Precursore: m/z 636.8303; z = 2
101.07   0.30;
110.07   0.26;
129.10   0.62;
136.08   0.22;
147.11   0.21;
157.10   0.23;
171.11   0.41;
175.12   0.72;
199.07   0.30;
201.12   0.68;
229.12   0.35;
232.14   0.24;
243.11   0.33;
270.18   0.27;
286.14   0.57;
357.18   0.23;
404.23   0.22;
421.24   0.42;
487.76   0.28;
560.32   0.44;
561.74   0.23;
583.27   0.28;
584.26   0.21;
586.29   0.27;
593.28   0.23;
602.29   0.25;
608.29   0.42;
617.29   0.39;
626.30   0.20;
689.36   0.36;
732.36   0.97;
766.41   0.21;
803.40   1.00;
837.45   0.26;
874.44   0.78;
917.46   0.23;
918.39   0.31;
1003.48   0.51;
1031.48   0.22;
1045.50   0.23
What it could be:
1. IGVEAAGDGVATGR (near certain)
PTMs: none; Formula: C52H89N17O20; Calculated mass: 1271.6470 Da; Explained intensity: 43%; Bonds covered: 9 of 13; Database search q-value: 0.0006; Peptide ends: one end was not made by the enzyme
Peak labels: 171.11 is b2 | 175.12 is y1 | 232.14 is y2 | 270.18 is b3 | 286.14 is int GVE | 357.18 is int GVEA | 404.23 is y4 | 560.32 is y6 | 732.36 is y8 | 803.40 is y9 | 874.44 is y10 | 1003.48 is y11

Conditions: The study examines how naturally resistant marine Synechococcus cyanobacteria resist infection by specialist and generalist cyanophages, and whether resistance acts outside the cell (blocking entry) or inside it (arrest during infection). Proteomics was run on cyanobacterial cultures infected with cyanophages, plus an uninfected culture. The sample: organism: Synechococcus; treatment: cyanophage infection. Enzyme used for proteolysis: trypsin. The mass spectrometer used was Q Exactive, with HCD as the fragmentation method.